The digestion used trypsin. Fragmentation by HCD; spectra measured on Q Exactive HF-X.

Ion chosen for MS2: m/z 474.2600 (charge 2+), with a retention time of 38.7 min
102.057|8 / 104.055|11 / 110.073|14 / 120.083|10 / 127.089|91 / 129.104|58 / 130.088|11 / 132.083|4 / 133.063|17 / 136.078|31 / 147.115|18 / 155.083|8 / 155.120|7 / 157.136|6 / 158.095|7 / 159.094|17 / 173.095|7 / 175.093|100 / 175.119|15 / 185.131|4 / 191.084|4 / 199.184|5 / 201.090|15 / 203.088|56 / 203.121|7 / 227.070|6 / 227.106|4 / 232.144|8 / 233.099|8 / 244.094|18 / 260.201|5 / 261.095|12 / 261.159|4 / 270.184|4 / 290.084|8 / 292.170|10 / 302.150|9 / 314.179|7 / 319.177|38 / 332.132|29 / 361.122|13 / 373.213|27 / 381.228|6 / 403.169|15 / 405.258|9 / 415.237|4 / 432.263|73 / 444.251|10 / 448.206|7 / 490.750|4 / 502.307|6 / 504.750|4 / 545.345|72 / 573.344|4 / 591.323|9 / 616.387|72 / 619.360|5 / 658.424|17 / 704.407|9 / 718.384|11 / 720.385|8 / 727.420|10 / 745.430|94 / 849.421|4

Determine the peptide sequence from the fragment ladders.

Precursor m/z 474.2600, charge 2+, neutral mass 946.505 Da.

The y ladder begins at 19.018 (water plus a proton) and is read from the C-terminus:
y1 175.119: +156.101 = R
y2 232.144: +57.025 = G
y3 319.177: +87.033 = S
y4 432.263: +113.086 = L/I
y5 545.345: +113.082 = L/I
y6 616.387: +71.042 = A
y7 745.430: +129.043 = E
Step from the last y ion to MH+: 202.08 = maybe A + M, or T + T; order not shown

The b ladder begins at 1.007 (a proton) and is read from the N-terminus:
b2 203.088: +202.081 = maybe A + M, or T + T; order not shown
b3 332.132: +129.044 = E
b4 403.169: +71.037 = A

Sequence with mass gaps: (202.081 Da)EALLSGR. I and L are not distinguished.

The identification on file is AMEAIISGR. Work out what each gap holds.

202.081 Da is AM, whose residues add up to 202.078.
Peptide mass: 946.491 Da (calculated).

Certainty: 0.99
Fragment annotation:
* 175.119 = y(1)
* 232.144 = y(2)
* 319.177 = y(3)
* 432.263 = y(4)
* 545.345 = y(5)
* 616.387 = y(6)
* 745.430 = y(7)
* 203.088 = b(2)
* 332.132 = b(3)
* 403.169 = b(4)
* 158.095 = y(1)-NH3
* 302.150 = y(3)-NH3
* 415.237 = y(4)-NH3
* 727.420 = y(7)-H2O
* 175.093 = a(2)
* 157.136 = internal AI-CO
* 173.095 = internal EA-CO
* 185.131 = internal AI
* 201.090 = internal EA
* 233.099 = internal ME-CO
* 261.095 = internal ME
* 102.057 = imm E
* 104.055 = imm M